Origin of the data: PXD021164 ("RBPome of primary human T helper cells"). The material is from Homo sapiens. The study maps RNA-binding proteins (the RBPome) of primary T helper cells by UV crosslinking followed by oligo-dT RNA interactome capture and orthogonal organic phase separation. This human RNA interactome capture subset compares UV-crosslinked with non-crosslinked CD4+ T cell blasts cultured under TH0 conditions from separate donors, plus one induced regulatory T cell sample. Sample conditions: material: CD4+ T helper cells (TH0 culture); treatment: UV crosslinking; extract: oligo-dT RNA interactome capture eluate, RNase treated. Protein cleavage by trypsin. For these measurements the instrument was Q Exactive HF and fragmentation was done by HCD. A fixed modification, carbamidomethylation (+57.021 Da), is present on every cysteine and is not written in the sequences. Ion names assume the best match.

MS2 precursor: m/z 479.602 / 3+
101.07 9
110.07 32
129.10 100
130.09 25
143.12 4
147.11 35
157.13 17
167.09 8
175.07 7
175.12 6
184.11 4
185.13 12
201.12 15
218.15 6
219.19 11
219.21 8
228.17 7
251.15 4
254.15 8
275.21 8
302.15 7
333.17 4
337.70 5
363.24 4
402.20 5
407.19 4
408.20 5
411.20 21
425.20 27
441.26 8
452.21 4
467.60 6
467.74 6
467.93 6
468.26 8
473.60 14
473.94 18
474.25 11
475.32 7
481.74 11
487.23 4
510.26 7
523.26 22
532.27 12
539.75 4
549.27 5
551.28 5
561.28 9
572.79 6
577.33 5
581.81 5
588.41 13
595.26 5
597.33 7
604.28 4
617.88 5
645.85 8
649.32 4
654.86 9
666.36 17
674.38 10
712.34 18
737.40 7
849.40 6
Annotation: y1 +K at 147.11, y2 +K at 275.21, y4 +TV at 475.32, y5 +L at 588.41, y6^2 +H at 363.24, y11^2 at 617.88, y12^3 +S at 441.26, b4 at 487.23, b7 +PGA at 712.34, b8 +H at 849.40, b8^2 at 425.20, b9^2 +L at 481.74, b10^2 +T at 532.27, b11^2 +V at 581.81, b12^2 +K at 645.85, y1-H2O at 129.10, y1-NH3 at 130.09, b10-H2O^2 at 523.26, b11-H2O^2 at 572.79, a2 at 175.07, prec-H2O^3 at 473.60, imm Q at 101.07, imm H at 110.07, prec-H2O^3+i at 473.94
Possible sequences:
#1 DSQRPGAHLTVKK (high, 99%)
Modified residues: none | Molecular formula: C61H105N21O19 | Theoretical neutral mass: 1435.7896 Da | Explained intensity: 57% | Backbone bonds with an ion: 9 of 12 | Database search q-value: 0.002 | Specificity: one end was not made by the enzyme